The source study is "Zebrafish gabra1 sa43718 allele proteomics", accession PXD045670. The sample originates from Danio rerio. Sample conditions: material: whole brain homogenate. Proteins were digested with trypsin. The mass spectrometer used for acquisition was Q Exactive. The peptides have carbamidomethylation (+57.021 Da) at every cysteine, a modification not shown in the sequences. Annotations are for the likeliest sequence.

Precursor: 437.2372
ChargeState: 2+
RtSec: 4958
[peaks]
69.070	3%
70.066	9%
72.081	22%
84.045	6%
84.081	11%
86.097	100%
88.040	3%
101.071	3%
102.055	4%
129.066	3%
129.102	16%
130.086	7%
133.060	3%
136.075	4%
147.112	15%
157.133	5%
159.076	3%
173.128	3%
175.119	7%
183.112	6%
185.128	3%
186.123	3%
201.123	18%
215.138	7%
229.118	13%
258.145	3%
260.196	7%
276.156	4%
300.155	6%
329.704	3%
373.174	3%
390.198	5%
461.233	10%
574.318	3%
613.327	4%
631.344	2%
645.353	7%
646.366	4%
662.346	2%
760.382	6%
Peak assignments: y1 at 147.112, y2 at 276.156, y3 at 390.198, y4 at 461.233, y5 at 574.318, y6 at 645.353, y7 at 760.382, b2 at 229.118, b3 at 300.155, y1-H2O at 129.102, y1-NH3 at 130.086, y2-H2O at 258.145, y3-NH3 at 373.174, a2 at 201.123, int AI-CO at 157.133, int AI at 185.128, imm E-H2O at 84.045, imm K-NH3 at 84.081, imm L/I at 86.097, imm D at 88.040, imm E at 102.055
Candidate sequences: {"IDAIANEK": "99%"}
Theoretical neutral mass: 872.4603 Da; Error: -0.6 ppm; Cleavages seen: 7 of 7; Protein: Phosphodiesterase (pde6c, Q6P4P8); Protein positions: 818-825